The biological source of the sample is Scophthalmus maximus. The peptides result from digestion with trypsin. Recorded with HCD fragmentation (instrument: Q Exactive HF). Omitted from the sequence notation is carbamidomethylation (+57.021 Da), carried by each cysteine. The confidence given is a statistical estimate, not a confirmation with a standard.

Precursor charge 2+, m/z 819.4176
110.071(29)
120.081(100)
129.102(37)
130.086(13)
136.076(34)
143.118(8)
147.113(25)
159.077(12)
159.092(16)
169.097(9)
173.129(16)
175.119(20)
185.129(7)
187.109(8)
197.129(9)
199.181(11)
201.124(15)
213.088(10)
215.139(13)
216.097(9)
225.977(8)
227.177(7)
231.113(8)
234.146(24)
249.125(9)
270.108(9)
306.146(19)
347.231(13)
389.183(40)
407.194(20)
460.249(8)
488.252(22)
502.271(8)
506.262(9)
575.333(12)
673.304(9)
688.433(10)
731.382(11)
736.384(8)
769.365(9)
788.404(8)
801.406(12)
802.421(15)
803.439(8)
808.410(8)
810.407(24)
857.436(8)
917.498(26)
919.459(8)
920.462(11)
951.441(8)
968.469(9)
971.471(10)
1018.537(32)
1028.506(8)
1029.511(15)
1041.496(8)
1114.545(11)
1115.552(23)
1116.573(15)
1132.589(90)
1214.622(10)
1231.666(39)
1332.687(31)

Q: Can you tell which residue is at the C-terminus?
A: Lysine (K).

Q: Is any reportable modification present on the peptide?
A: No, there is none to report.

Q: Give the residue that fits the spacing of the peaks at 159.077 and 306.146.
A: The gap is 147.069, which matches phenylalanine (F), residue mass 147.068.

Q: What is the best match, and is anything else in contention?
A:
- TGFTVNTNDLDLLSK (prob. 0.90)

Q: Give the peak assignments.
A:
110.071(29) [?]
120.081(100) [immonium F]
129.102(37) [y1-H2O]
130.086(13) [y1-NH3]
136.076(34) [?]
143.118(8) [?]
147.113(25) [y1]
159.077(12) [b2]
159.092(16) [?]
169.097(9) [?]
173.129(16) [internal TV-CO]
175.119(20) [?]
185.129(7) [?]
187.109(8) [?]
197.129(9) [?]
199.181(11) [internal LL-CO]
201.124(15) [internal TV]
213.088(10) [?]
215.139(13) [?]
216.097(9) [internal NT]
225.977(8) [?]
227.177(7) [internal LL]
231.113(8) [internal FT-H2O]
234.146(24) [y2]
249.125(9) [internal FT]
270.108(9) [?]
306.146(19) [b3]
347.231(13) [y3]
389.183(40) [b4-H2O]
407.194(20) [b4]
460.249(8) [?]
488.252(22) [b5-H2O]
502.271(8) [?]
506.262(9) [b5]
575.333(12) [y5]
673.304(9) [?]
688.433(10) [y6]
731.382(11) [y13-H2O^2]
736.384(8) [?]
769.365(9) [?]
788.404(8) [?]
801.406(12) [?]
802.421(15) [?]
803.439(8) [?]
808.410(8) [?]
810.407(24) [p-H2O^2]
857.436(8) [?]
917.498(26) [y8]
919.459(8) [?]
920.462(11) [?]
951.441(8) [?]
968.469(9) [?]
971.471(10) [?]
1018.537(32) [y9]
1028.506(8) [?]
1029.511(15) [?]
1041.496(8) [?]
1114.545(11) [?]
1115.552(23) [y10-NH3]
1116.573(15) [?]
1132.589(90) [y10]
1214.622(10) [y11-NH3]
1231.666(39) [y11]
1332.687(31) [y12]

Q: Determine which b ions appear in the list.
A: b2, b3, b4 and b5.

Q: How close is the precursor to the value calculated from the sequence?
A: We calculate m/z 819.4227, so the error is -6.2 ppm.

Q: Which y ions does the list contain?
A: y1, y2, y3, y5, y6, y8, y9, y10, y11 and y12.

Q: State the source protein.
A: Complement component C3 isoform 3 (LOC118312169, A0A2U9BPE7), residues 1399 to 1413 (shared; other genes: 3).